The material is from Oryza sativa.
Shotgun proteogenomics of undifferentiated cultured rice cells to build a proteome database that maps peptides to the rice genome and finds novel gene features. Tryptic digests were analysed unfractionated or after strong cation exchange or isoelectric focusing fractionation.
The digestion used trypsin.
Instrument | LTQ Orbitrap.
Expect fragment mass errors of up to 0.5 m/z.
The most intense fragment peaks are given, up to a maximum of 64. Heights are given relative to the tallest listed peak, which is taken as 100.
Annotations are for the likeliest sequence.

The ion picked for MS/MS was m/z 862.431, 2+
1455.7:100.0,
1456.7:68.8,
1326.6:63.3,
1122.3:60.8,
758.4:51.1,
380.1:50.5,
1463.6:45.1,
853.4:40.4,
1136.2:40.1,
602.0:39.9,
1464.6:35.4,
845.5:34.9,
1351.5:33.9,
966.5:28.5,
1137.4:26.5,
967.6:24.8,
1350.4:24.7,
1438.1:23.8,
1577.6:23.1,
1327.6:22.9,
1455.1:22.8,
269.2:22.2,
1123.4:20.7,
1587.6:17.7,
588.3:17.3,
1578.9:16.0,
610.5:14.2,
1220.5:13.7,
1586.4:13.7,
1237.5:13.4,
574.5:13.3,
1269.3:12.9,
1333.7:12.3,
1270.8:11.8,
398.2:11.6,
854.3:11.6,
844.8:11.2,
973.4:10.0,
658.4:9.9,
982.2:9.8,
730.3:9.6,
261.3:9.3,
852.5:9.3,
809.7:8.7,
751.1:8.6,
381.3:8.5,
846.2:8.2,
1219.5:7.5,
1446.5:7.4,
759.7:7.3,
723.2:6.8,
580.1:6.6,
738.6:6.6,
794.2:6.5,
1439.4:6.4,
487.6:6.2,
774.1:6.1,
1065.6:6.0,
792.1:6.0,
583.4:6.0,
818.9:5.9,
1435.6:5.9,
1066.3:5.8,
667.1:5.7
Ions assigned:
588.3	y5
852.5	y7
966.5	y8
1065.6	y9
1122.3	y10
1269.3	y11
1326.6	y12
1455.7	y13
1586.4	y14
794.2	y14++
269.2	b2
398.2	b3
602.0	b5
758.4	b7
973.4	b9
1136.2	b10
1237.5	b11
1350.4	b12
1463.6	b13
1577.6	b14
380.1	b3-H2O
1219.5	b11-H2O
1220.5	b11-NH3
1446.5	b13-NH3
730.3	a7
1435.6	a13
853.4	precursor-H2O++
381.3	b3-H2O iso1
1123.4	y10 iso1
1327.6	y12 iso1
1456.7	y13 iso1
1464.6	b13 iso1
Best hit: HMEGFGVNTYTLINK
ID confidence: 99%
Molecular formula: C77H118N20O23S
Theoretical neutral mass: 1722.8399 Da
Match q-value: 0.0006